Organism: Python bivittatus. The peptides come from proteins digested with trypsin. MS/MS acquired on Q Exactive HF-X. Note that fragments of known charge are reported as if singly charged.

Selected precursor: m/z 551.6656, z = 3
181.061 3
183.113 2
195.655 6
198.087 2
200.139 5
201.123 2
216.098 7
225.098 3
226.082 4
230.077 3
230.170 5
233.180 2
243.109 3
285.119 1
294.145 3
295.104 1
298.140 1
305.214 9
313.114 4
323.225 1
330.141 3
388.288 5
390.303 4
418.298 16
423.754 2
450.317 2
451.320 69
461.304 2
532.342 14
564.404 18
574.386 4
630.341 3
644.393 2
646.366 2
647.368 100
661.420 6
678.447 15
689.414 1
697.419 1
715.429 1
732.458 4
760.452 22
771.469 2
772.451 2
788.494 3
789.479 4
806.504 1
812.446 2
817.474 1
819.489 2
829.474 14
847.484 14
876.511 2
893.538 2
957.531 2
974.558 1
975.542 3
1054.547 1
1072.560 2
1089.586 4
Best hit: [+304.2071]-INDLSQNIK[+304.2071] (confidence 99%)
Backbone bonds with an ion: 8 of 8
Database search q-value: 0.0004
From protein: Laminin subunit alpha-2 (LAMA2, A0A9F5ICV6)
Protein's organism: Python bivittatus
Neutral mass: 1651.975 Da
Peak identities:
m/z 647.368: b3
m/z 451.320: y1
m/z 760.452: b4
m/z 564.404: y2
m/z 418.298: b1
m/z 678.447: y3
m/z 532.342: b2
m/z 847.484: b5
m/z 829.474: b5-H2O
m/z 305.214: whole tag
m/z 216.098: int(SQ)
m/z 661.420: y3-NH3
m/z 789.479: y4-NH3
m/z 1089.586: b7
m/z 390.303: a1
m/z 732.458: a4
m/z 630.341: b3-NH3
m/z 975.542: b6
m/z 243.109: int(QN)
m/z 230.077: int(ND)
m/z 788.494: y4-H2O
m/z 330.141: int(SQN)
m/z 876.511: y5-NH3
m/z 957.531: b6-H2O
m/z 198.087: int(SQ-H2O)
m/z 183.113: int(LS-H2O)
m/z 201.123: int(LS)
m/z 893.538: y5
m/z 819.489: a5
m/z 1072.560: b7-NH3
m/z 806.504: y4